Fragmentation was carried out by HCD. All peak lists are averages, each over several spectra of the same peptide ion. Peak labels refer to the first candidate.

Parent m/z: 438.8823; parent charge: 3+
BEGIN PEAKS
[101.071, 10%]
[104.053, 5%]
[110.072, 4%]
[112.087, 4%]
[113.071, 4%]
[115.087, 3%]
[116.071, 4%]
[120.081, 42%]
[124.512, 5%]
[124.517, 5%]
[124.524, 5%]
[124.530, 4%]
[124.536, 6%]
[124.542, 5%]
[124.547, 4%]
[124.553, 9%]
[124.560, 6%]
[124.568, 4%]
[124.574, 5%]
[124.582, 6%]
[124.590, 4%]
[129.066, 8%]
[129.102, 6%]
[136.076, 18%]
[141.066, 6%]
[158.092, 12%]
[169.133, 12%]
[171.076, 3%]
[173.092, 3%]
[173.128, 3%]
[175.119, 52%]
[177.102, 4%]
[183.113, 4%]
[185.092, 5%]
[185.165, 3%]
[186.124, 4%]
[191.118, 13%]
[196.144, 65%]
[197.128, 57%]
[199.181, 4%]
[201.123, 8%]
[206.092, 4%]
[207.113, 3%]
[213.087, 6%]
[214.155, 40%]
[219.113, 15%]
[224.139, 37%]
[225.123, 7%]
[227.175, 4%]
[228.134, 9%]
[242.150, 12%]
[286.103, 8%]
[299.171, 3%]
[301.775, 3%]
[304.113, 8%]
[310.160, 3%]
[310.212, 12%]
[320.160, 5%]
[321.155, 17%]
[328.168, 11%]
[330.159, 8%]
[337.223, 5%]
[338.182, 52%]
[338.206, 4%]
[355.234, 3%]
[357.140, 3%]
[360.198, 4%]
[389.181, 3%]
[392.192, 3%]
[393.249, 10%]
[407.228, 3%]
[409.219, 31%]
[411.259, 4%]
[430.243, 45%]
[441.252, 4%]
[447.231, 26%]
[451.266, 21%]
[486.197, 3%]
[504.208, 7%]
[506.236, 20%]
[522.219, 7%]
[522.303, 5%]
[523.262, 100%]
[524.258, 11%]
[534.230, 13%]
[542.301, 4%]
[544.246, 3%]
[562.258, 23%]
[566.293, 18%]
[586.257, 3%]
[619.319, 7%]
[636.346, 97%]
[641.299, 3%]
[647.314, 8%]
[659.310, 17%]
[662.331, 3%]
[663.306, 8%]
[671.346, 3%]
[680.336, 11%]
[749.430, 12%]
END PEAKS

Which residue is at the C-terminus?
R, arginine.

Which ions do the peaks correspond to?
y1 +R 175.119, y2 +Y 338.182, y3 +L 451.266, y4 +D 566.293, y5 +N 680.336, b2 +FA 219.113, b3 +T 320.160, b5 +SD 522.219, y1-NH3 158.092, y2-NH3 321.155, y5-H2O 662.331, y5-NH3 663.306, b4-H2O 389.181, b5-H2O 504.208, a2 191.118, TSD-H2O internal 286.103, TSD internal 304.113, imm(R-NH3) 112.087, imm(F) 120.081, imm(Y) 136.076

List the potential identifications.
1) FATSDLNDLYR | 99%

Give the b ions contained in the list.
b2, b3 and b5.

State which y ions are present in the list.
y1, y2, y3, y4 and y5.

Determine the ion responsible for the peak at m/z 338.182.
The signal at m/z 338.182 is annotated y2: the last 2 residues (YR), charge 1+.